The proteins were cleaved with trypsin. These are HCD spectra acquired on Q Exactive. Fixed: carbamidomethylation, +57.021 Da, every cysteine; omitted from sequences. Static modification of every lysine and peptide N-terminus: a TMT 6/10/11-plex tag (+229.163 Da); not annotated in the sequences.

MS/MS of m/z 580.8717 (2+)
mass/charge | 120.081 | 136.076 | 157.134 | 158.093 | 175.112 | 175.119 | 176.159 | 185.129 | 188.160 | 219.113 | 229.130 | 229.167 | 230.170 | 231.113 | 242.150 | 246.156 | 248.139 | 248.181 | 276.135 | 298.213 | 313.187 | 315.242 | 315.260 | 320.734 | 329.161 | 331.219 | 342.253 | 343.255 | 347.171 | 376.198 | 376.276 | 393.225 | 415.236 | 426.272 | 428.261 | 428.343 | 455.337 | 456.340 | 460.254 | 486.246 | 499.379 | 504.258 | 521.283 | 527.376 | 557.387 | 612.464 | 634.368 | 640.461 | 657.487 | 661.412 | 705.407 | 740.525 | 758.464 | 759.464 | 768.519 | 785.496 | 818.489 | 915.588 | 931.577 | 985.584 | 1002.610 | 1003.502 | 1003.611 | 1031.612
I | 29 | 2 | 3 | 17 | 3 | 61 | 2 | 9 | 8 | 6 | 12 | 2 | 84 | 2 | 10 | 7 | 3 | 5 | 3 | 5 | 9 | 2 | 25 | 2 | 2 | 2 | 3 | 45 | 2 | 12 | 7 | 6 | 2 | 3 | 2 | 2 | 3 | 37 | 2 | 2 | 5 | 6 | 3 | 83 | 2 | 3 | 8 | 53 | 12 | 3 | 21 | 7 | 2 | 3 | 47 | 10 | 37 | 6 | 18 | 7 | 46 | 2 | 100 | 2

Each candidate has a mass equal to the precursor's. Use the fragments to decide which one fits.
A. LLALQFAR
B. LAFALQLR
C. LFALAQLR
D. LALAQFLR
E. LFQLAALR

Answer: A (LLALQFAR). Ion matches (b and y): 13 for A, 3 for B, 3 for C, 5 for D and 3 for E.

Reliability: firm
Explained peaks: y1 (175.119); y2 (246.156); y3 (393.225); y4 (521.283); y5 (634.368); y6 (705.407); y7 (818.489); b1 (343.255); b2 (456.340); b3 (527.376); b4 (640.461); b5 (768.519); b6 (915.588); y1-NH3 (158.093); y2-NH3 (229.130); y3-NH3 (376.198); y4-NH3 (504.258); a1 (315.260); a2 (428.343); a3 (499.379); a4 (612.464); a5 (740.525); internal-LA-CO (157.134); internal-LA (185.129); internal-FA (219.113); internal-LQ (242.150); internal-QF-CO (248.139); internal-QF (276.135); internal-LAL (298.213); internal-ALQ (313.187); internal-QFA (347.171); internal-LALQ (426.272); internal-ALQF (460.254); imm F (120.081); intact tag (230.170)